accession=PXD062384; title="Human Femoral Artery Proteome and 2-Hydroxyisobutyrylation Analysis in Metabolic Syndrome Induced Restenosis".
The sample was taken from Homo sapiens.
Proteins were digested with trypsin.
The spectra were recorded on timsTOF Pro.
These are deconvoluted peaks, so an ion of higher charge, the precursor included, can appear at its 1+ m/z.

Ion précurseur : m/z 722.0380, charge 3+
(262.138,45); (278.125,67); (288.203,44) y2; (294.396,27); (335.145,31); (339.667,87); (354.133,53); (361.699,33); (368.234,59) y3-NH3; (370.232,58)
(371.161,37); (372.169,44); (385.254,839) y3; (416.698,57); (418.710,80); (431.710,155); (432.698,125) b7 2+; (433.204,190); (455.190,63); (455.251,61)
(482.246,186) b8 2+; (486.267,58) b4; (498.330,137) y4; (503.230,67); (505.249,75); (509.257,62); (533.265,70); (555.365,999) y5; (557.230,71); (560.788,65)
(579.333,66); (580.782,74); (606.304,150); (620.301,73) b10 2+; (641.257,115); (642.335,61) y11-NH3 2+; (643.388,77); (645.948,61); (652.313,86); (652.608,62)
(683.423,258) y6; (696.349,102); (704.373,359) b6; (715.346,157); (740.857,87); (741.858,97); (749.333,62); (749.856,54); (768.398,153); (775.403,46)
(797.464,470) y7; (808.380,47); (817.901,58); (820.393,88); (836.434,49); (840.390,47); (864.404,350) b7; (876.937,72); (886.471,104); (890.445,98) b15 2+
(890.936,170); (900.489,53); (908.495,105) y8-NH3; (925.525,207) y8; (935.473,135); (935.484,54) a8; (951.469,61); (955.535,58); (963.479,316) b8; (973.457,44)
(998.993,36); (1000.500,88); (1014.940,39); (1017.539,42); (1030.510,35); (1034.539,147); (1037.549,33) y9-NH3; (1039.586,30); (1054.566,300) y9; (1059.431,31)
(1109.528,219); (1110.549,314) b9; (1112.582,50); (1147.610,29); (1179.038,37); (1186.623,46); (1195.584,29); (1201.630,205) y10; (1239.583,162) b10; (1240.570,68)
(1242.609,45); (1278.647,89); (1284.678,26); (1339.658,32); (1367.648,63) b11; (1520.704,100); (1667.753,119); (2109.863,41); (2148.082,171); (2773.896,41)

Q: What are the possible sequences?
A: TIRDAFC(+57.02)VFEQNQGLPLR - confident, 99%